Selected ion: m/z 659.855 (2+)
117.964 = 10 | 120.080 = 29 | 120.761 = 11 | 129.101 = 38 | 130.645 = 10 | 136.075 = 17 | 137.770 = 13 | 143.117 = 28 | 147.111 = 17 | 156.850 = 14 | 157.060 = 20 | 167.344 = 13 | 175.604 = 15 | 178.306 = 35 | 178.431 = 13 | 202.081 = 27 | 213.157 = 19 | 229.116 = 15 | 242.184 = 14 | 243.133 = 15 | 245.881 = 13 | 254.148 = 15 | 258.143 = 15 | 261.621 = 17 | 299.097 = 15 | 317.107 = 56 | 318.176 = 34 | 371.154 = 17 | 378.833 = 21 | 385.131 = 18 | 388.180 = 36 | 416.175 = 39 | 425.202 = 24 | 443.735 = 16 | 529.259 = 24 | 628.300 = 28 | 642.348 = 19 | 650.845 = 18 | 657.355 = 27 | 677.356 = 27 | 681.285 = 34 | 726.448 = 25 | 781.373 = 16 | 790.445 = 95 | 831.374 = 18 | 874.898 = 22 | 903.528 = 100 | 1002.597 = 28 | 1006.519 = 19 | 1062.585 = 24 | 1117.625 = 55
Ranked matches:
1. [Carbamidomethyl]-GSDVIIM[Oxidation]LVGNK - medium, 70%
Interpreted peaks: y8 = 903.53, y7 = 790.45, b3 = 317.11, y10 = 1117.63, b4 = 416.18, y1-H2O = 129.10, a4 = 388.18, y3 = 318.18, y9 = 1002.60, b2 = 202.08, y6 = 677.36, y7-CH4SO = 726.45, b5 = 529.26, b6 = 642.35, int. VI = 213.16, precursor-H2O++ = 650.85, y1 = 147.11, b3-H2O = 299.10

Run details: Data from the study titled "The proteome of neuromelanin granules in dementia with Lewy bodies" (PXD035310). Taxonomy: Homo sapiens. Enzyme: trypsin. MS instrument: Orbitrap Fusion Lumos | fragmentation: HCD.